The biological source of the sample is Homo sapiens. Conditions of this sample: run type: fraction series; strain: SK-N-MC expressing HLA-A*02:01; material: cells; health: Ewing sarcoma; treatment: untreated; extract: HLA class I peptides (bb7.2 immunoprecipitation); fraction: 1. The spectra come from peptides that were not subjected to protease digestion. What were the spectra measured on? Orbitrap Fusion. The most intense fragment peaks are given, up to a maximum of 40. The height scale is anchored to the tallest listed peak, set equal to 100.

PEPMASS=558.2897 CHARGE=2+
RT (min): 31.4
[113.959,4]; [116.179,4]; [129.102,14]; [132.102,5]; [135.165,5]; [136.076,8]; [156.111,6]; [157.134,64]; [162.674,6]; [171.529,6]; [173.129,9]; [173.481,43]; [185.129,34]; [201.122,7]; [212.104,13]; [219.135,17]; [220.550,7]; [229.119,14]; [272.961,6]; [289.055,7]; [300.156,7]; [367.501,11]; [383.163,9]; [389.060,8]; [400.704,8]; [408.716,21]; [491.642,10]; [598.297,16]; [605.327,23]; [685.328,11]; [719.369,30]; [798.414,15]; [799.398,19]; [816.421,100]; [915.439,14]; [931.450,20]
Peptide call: ALDPNSKGNSL
Confidence: confident, 99%
Other candidates: none
Modifications: none | Chemical formula: C46H78N14O18 | Share of listed intensity explained: 68% | Source protein: Protein Spindly (SPDL1, Q96EA4) | Neutral mass: 1114.565 Da
Fragment assignments:
y1	132.102
y2	219.135
y6	605.327
y7	719.369
y8	816.421
y8^2+	408.716
y9	931.450
b2	185.129
b3	300.156
y2-18	201.122
y8-18	798.414
y8-17	799.398
a2	157.134
int. PN	212.104
int. LD	229.119
int. PNSKGN	598.297